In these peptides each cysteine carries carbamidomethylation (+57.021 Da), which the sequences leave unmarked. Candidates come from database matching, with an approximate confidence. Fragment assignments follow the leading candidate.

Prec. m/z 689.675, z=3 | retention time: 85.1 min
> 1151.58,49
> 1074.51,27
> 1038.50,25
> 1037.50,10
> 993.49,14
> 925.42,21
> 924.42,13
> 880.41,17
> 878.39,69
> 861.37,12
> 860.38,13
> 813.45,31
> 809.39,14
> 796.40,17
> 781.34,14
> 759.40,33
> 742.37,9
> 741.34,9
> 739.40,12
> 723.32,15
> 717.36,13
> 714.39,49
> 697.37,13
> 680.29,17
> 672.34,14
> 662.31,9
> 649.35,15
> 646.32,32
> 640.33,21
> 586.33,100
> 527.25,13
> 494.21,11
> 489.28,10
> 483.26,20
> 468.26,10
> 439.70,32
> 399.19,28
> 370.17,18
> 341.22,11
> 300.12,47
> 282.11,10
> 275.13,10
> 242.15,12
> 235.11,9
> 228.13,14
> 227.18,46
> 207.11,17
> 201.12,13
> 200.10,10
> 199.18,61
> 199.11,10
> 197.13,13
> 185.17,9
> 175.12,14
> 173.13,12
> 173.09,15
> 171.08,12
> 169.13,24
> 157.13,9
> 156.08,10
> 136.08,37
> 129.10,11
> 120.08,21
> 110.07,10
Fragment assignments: 156.08 [y1 +H] | 494.21 [y4 +SNH] | 680.29 [y5 +W] | 781.34 [y6 +T] | 878.39 [y7 +P] | 439.70 [y7^2] | 1074.51 [y9 +PV] | 796.40 [y13^2] | 235.11 [b2 +FS] | 717.36 [b7] | 880.41 [b8 +Y] | 993.49 [b9 +I] | 275.13 [y2-H2O] | 860.38 [y7-H2O] | 861.37 [y7-NH3] | 207.11 [a2] | 370.17 [internal PGSQ] | 483.26 [internal PGSQI] | 646.32 [internal PGSQIY] | 723.32 [internal PTWSNH] | 110.07 [immonium H] | 120.08 [immonium F] | 136.08 [immonium Y]
Suggested sequence: FSPGSQIYIPVPTWSNHH (almost certain, 99%)
Modified residues: none
Calculated monoisotopic mass: 2066.0010 Da
Share of listed intensity explained: 35%
Bond coverage: 10 of 17
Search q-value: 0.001

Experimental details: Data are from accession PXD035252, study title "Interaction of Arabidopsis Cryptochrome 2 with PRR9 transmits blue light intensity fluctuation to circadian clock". Taxonomy: Arabidopsis thaliana. Sample details: genotype: PRR9:PRR9-GFP transgenic; material: seedlings; treatment: blue light 40 µmol m-2 s-1; time: 5 h blue light from ZT0 (ZT5); medium: MS medium with 3% sucrose; extract: GFP-Trap immunoprecipitation of PRR9-GFP, on-bead trypsin digest. For digestion, trypsin was used. The fragmentation method was HCD, and the measurements were made on Orbitrap Fusion Lumos.